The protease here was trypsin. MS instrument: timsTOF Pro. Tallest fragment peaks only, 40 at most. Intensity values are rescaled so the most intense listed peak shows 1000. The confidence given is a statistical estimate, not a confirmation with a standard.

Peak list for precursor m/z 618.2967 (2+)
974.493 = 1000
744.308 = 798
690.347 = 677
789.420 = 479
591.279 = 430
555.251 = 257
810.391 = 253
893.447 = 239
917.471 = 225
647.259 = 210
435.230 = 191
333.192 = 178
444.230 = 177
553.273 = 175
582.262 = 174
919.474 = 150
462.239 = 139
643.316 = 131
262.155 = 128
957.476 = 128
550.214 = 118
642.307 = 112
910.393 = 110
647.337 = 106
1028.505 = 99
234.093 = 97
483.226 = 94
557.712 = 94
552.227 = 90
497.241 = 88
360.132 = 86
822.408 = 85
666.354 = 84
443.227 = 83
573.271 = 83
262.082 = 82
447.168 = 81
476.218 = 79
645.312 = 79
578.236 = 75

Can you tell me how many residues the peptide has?
Length: 10 residues.

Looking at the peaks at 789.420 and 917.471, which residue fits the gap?
That is a gap of 128.051, so it matches glutamine (Q) (residue mass 128.059).

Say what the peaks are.
m/z 234.09: a2
m/z 262.08: b2
m/z 333.19: y2
m/z 360.13: internal C(+71.04)GQ
m/z 444.23: y3-18
m/z 447.17: b4
m/z 462.24: y3
m/z 573.27: y4-18
m/z 591.28: y4
m/z 645.31: b6
m/z 690.35: y5
m/z 789.42: y6
m/z 917.47: y7
m/z 957.48: y8-17
m/z 974.49: y8

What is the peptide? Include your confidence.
{"SC(+71.04)GQVVEEWK": "99%"}

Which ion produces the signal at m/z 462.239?
m/z 462.239: y3, the last 3 residues (EWK), charge 1+.

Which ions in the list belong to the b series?
b2, b4 and b6.

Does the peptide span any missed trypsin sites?
Zero.